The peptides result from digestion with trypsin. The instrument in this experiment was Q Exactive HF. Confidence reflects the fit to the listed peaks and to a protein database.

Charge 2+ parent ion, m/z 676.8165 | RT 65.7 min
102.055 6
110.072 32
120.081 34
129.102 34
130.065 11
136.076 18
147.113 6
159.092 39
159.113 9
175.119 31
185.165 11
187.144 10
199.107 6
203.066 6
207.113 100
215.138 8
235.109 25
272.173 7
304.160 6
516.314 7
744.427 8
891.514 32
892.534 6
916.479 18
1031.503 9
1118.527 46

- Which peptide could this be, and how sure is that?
  #1 SFSDGDLDLVER - high, 90%

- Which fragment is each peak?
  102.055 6 immonium E
110.072 32 unknown
120.081 34 immonium F
129.102 34 unknown
130.065 11 unknown
136.076 18 unknown
147.113 6 unknown
159.092 39 unknown
159.113 9 unknown
175.119 31 y1
185.165 11 unknown
187.144 10 unknown
199.107 6 unknown
203.066 6 int. SD
207.113 100 a2
215.138 8 unknown
235.109 25 b2
272.173 7 unknown
304.160 6 y2
516.314 7 y4
744.427 8 y6
891.514 32 unknown
892.534 6 unknown
916.479 18 y8
1031.503 9 y9
1118.527 46 y10

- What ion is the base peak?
  Ion: a2. m/z: 207.113. Corresponds to the first 2 residues (SF), charge 1+, minus CO.

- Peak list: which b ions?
  b2.

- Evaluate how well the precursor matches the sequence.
  theoretical_mz=676.8201; error=-5.3 ppm.